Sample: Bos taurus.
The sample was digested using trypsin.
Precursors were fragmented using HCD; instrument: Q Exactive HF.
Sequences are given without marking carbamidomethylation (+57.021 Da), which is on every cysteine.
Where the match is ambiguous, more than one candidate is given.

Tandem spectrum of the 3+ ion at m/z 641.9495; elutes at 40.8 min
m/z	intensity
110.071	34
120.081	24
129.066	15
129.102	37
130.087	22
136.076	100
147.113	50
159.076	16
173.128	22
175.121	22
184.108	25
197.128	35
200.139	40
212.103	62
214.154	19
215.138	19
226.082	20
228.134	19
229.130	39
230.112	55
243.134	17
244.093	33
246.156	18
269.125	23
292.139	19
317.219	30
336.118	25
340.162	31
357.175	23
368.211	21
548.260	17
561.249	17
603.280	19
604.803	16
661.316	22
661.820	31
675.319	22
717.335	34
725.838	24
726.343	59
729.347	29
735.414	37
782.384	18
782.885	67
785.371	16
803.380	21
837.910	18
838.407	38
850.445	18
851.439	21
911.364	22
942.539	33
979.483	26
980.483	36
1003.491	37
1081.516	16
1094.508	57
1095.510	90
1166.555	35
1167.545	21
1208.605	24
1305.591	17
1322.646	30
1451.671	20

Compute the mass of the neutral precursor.
Using (m/z − 1.00728) × 3, the mass is 1922.827 Da.

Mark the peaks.
175.121 is y1 +R; 246.156 is y2 +A; 675.319 is y5 +NWE; 803.380 is y6 +Q; 1003.491 is y8 +SL; 1166.555 is y9 +Y; 729.347 is y12++ +PGH; 336.118 is b3 +DGY; 229.130 is y2-NH3; 785.371 is y6-H2O; 292.139 is internal PGH; 110.071 is imm(H); 136.076 is imm(Y)

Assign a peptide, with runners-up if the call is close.
DGYMPGHYSLQNWEAR [0.99]
Likely also present: AGTQIENIDEDFRDGLK (3+, m/z 640.98): 129.066 is b2; 147.113 is y1; 230.112 is b3; 317.219 is y3; 735.414 is y6; 979.483 is y8; 1094.508 is y9